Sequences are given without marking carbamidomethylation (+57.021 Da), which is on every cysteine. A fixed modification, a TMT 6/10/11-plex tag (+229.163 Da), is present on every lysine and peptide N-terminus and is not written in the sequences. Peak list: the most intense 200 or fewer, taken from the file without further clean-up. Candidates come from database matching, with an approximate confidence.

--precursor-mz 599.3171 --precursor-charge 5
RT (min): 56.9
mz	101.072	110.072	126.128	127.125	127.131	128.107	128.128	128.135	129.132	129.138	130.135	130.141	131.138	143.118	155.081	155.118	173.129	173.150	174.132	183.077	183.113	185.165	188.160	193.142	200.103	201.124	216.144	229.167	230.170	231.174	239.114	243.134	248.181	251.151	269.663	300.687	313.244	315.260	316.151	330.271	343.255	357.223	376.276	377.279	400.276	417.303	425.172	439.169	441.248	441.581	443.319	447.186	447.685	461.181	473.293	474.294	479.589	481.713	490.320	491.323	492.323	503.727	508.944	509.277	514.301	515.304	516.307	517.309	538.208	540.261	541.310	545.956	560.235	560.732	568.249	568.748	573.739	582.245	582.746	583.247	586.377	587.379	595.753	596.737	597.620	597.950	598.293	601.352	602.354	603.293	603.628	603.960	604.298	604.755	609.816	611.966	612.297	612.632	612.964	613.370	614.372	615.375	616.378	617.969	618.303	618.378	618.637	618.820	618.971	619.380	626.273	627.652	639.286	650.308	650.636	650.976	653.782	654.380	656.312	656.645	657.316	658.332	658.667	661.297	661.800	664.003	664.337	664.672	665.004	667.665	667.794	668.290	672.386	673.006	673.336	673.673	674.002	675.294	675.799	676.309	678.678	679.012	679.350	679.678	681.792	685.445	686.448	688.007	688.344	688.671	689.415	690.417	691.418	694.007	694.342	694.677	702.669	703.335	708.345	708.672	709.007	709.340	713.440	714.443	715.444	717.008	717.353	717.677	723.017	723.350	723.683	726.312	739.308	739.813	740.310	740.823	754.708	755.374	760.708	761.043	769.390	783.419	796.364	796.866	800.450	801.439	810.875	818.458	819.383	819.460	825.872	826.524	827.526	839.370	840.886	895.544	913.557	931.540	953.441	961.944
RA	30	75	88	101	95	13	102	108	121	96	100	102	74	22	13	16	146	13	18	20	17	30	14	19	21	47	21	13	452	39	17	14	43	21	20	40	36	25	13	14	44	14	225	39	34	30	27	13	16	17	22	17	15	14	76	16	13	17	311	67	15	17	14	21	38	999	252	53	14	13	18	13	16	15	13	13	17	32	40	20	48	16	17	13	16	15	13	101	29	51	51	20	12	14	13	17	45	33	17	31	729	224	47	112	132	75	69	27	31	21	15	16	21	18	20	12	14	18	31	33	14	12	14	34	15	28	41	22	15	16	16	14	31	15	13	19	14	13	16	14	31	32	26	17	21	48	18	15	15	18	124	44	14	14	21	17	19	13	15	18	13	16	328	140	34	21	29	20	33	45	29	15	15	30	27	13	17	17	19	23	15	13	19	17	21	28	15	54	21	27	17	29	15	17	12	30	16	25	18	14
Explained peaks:
- 101.072: immonium Q
- 110.072: immonium H
- 126.128: reporter
- 127.125: reporter
- 127.131: reporter
- 128.128: reporter
- 128.135: reporter
- 129.132: reporter
- 129.138: reporter
- 130.135: reporter
- 130.141: reporter
- 131.138: reporter
- 173.129: internal LS-CO
- 174.132: internal LS-CO M+1
- 183.113: internal LS-H2O
- 200.103: internal AQ
- 201.124: internal LS
- 230.170: intact tag
- 231.174: intact tag M+1
- 239.114: internal TH
- 243.134: internal LE
- 251.151: internal HL
- 315.260: a1
- 343.255: b1
- 376.276: y1
- 377.279: y1 M+1
- 400.276: b2
- 473.293: y2-NH3
- 474.294: y2-NH3 M+1
- 490.320: y2
- 491.323: y2 M+1
- 492.323: y2 M+2
- 515.304: b3
- 516.307: b3 M+1
- 517.309: b3 M+2
- 586.377: a4
- 587.379: a4 M+1
- 601.352: y3-NH3
- 602.354: y3-NH3 M+1
- 614.372: b4
- 615.375: b4 M+1
- 616.378: b4 M+2
- 618.378: y3
- 656.312: y16^3
- 656.645: y16^3 M+1
- 672.386: y4-NH3
- 685.445: a5
- 686.448: a5 M+1
- 689.415: y4
- 690.417: y4 M+1
- 691.418: y4 M+2
- 694.007: y17^3
- 694.342: y17^3 M+1
- 694.677: y17^3 M+2
- 713.440: b5
- 714.443: b5 M+1
- 715.444: b5 M+2
- 723.017: y18^3
- 723.350: y18^3 M+1
- 723.683: y18^3 M+2
- 760.708: y19^3
- 761.043: y19^3 M+1
- 800.450: y5-H2O
- 801.439: y5-NH3
- 818.458: y5
- 819.460: y5 M+1
- 826.524: b6
- 827.526: b6 M+1
- 895.544: b7-H2O
- 913.557: b7
- 931.540: y6
Candidate: IGDVVLSIDGISAQGMTHLEAQNK, carrying a calcium ion in place of two protons (+37.947 Da) at an undetermined site
Reliability: fairly confident, 90%
Measured neutral mass: 2991.549 Da

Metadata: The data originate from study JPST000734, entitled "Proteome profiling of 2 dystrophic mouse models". The sample was prepared from Mus musculus. Protease used: trypsin. How were the spectra acquired? On Q Exactive, using HCD.